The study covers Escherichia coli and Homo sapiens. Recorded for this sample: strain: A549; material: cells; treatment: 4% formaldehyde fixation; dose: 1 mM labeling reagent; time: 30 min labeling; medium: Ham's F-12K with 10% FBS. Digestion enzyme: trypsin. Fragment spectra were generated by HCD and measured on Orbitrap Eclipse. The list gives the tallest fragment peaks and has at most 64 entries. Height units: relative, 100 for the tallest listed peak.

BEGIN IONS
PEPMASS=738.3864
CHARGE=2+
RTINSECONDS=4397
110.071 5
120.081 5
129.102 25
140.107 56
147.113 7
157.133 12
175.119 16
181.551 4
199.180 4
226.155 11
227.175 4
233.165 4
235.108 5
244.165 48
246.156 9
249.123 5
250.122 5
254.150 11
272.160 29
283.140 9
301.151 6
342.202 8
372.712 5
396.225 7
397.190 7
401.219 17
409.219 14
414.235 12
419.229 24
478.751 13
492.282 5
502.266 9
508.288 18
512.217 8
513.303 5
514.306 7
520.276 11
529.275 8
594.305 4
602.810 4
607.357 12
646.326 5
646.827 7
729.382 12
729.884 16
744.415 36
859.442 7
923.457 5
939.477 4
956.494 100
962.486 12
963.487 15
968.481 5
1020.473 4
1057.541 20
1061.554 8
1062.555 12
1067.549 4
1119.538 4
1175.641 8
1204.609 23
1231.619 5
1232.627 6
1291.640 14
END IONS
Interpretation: K[+56.0262]SFTPDHVVYAR
Conf.: 70%
Lower-ranked matches: [+56.0262]-KSFTPDHVVYAR (prob. 20%)
Source protein: Caveolae-associated protein 1 (CAVIN1, Q6NZI2)
Position in protein: 299-310
Protein's organism: Homo sapiens
Observed mass: 1474.758 Da
Interpreted peaks (first sequence): H immonium = 110.071 | F immonium = 120.081 | a1 = 157.133 | y1 = 175.119 | internal SF = 235.108 | a2 = 244.165 | y2 = 246.156 | internal FT = 249.123 | b2-H2O = 254.150 | b2 = 272.160 | y6²⁺ = 372.712 | b3-H2O = 401.219 | y3 = 409.219 | b3 = 419.229 | y8²⁺ = 478.751 | a4 = 492.282 | b4-H2O = 502.266 | y4 = 508.288 | b4 = 520.276 | y9²⁺ = 529.275 | y10²⁺ = 602.810 | y5 = 607.357 | y11²⁺ = 646.326 | y11²⁺+i = 646.827 | precursor-H2O²⁺ = 729.382 | precursor-H2O²⁺+i = 729.884 | y6 = 744.415 | y7 = 859.442 | y8-NH3 = 939.477 | y8 = 956.494 | b8 = 968.481 | y9 = 1057.541 | b9 = 1067.549 | y10 = 1204.609 | y11 = 1291.640